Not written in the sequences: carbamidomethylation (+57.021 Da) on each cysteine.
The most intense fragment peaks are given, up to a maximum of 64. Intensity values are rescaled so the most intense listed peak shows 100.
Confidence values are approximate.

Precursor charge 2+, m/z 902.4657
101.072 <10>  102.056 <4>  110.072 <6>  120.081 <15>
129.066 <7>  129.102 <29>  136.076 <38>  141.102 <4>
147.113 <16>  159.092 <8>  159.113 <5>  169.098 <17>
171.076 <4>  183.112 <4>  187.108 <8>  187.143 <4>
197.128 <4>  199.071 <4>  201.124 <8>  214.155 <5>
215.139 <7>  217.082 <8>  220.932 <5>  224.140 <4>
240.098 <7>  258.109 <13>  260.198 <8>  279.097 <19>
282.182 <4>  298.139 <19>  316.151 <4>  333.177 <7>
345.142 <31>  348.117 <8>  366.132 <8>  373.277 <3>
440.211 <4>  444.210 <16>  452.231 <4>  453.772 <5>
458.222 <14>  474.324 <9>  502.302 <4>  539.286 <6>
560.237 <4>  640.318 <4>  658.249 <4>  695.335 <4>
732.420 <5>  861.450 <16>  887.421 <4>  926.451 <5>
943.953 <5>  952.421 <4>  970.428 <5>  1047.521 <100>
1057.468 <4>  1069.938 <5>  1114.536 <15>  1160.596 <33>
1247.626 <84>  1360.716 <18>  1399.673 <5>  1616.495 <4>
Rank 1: VSEQLSLGEEEETILK (99%)
Modified residues: none
Elemental formula: C77H130N18O31
Explained intensity: 70%
Bond coverage: 12 of 15
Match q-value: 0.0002
Fragment assignments: y9+ 1047.521; y11+ 1247.626; y10+ 1160.596; SEQ internal 345.142; y1-H2O+ 129.102; b3-H2O+ 298.139; y12+ 1360.716; b2-H2O+ 169.098; y1+ 147.113; b4+ 444.210; y7+ 861.450; SEQL internal 458.222; EQ internal 258.109; imm Q 101.072; y4+ 474.324; b2+ 187.108; LS internal 201.124; SE internal 217.082; y2+ 260.198; EQ-H2O internal 240.098; TI internal 215.139; b5-H2O+ 539.286; y6+ 732.420; a2+ 159.113; b9-NH3+ 926.451; imm E 102.056; TI-H2O internal 197.128; TI-CO internal 187.143; LS-H2O internal 183.112; SE-H2O internal 199.071; b3+ 316.151; y3+ 373.277

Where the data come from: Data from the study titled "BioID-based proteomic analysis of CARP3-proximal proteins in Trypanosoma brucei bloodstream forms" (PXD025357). The material is from Trypanosoma brucei. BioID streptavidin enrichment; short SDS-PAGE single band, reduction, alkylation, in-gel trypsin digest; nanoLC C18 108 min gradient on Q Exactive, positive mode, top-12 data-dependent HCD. Sample conditions: material: cells; time: bloodstream form. Protease used: trypsin. Mass spectrometer used: Q Exactive. Fragment peaks have been charge-reduced to 1+ wherever their charge could be determined.